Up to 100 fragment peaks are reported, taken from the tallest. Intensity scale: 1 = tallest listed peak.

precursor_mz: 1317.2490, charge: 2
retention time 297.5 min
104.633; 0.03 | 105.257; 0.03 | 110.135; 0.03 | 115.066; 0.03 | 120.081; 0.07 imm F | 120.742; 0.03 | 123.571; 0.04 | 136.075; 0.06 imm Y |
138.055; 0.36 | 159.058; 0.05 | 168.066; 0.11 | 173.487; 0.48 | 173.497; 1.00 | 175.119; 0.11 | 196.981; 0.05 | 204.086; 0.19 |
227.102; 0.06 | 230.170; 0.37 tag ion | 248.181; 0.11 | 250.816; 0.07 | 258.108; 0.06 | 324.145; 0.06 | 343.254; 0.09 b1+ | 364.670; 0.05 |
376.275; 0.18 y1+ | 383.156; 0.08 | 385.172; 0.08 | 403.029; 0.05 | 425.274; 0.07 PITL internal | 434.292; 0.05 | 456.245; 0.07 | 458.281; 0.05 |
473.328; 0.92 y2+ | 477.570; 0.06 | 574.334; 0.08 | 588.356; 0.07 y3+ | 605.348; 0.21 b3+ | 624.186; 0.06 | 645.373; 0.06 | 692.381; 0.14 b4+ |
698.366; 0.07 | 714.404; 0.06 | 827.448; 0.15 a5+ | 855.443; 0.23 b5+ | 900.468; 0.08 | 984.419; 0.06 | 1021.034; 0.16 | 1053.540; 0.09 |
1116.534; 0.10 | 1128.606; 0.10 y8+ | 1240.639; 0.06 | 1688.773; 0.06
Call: [TMT6plex]-LFDSYPITLIIPQEVSDPK[TMT6plex]
How sure: 90%
Elemental formula: C118[13C]8H199N23[15N]2O35
Bond coverage: 8 of 18
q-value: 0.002
Order not shown by the fragments: F2-D3, P6-I11, P12-S16

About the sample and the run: The specimen is from Sus scrofa domesticus. Sample conditions: strain: Large White; material: myocardial tissue. The proteins underwent trypsin digestion. Fragmentation was carried out by HCD, with Orbitrap Fusion as the instrument.